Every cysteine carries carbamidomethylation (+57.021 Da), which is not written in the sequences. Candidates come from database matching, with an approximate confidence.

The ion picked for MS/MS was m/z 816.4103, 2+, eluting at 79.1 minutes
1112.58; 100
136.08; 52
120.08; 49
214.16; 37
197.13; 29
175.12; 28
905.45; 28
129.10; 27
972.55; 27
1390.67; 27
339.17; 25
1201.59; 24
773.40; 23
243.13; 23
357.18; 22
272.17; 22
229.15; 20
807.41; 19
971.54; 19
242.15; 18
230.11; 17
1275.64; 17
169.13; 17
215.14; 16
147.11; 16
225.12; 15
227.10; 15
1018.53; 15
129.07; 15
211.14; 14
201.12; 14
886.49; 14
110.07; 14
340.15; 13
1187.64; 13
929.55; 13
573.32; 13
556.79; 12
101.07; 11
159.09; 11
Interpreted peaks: {"y1": 175.12, "y2": 272.17, "y5": 573.32, "y7": 773.40, "y8": 886.49, "y10": 1112.58, "y10(2+)": 556.79, "y11": 1275.64, "y12": 1390.67, "b2": 242.15, "b3": 357.18, "b2-17": 225.12, "b3-18": 339.17, "b3-17": 340.15, "a1": 101.07, "a2": 214.16, "prec-18(2+)": 807.41, "int. EI-28": 215.14, "int. PE": 227.10, "int. EI": 243.13, "immonium Y": 136.08}
Putative peptide: QIDYPEIAEGIMPR (0.99)
Molecular formula: C72H114N18O23S
Theoretical neutral mass: 1630.8025 Da
Explained intensity: 58%
From protein: Splicing factor 3A subunit 2 (SF3A2, Q15428)
Species: Homo sapiens
Observed mass: 1630.806 Da
Residues the ladder does not order: Q1-I2, P5-E6, A8-E9, G10-M12

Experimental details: Taxonomy: Homo sapiens. The sample: material: kidney tissue; method: LC-MS/MS, Q Exactive HF. Method used for fragmentation: HCD.